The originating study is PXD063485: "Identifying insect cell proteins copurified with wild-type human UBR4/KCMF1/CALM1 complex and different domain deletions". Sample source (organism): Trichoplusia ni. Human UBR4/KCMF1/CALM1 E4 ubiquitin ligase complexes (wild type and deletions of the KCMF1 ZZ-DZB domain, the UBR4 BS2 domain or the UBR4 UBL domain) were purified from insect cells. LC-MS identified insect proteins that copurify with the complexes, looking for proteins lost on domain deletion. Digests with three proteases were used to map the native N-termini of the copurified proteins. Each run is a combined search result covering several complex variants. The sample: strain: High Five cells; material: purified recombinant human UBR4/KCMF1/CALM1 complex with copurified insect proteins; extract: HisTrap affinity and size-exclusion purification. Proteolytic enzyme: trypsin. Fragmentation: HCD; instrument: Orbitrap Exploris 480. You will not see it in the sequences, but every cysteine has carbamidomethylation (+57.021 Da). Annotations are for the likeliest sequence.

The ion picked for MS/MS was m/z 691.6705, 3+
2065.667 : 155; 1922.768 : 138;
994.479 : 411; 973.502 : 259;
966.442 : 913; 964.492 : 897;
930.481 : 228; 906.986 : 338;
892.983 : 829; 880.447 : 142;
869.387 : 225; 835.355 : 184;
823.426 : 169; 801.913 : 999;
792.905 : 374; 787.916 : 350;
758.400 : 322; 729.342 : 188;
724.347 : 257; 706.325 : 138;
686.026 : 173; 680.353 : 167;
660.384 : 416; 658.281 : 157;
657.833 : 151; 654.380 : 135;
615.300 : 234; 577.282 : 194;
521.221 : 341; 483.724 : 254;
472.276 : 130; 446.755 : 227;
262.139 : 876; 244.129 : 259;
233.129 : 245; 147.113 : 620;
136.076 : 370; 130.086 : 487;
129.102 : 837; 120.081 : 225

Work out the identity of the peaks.
147.113 (y1 +K) | 706.325 (y6) | 869.387 (y7 +Y) | 966.442 (y8 +P) | 483.724 (y8^2+) | 577.282 (b5) | 724.347 (b6 +F) | 823.426 (b7 +V) | 880.447 (b8 +G) | 994.479 (b9 +N) | 129.102 (y1-H2O) | 130.086 (y1-NH3) | 930.481 (b9-CH4SO) | 120.081 (F immonium) | 136.076 (Y immonium)

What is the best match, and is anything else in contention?
- SM(ox)RSVFVGNIPYEATEEK - secure

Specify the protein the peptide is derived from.
Cleavage stimulation factor subunit 2 isoform X1 (LOC113505766, A0A7E5WU60), residues 16 to 33.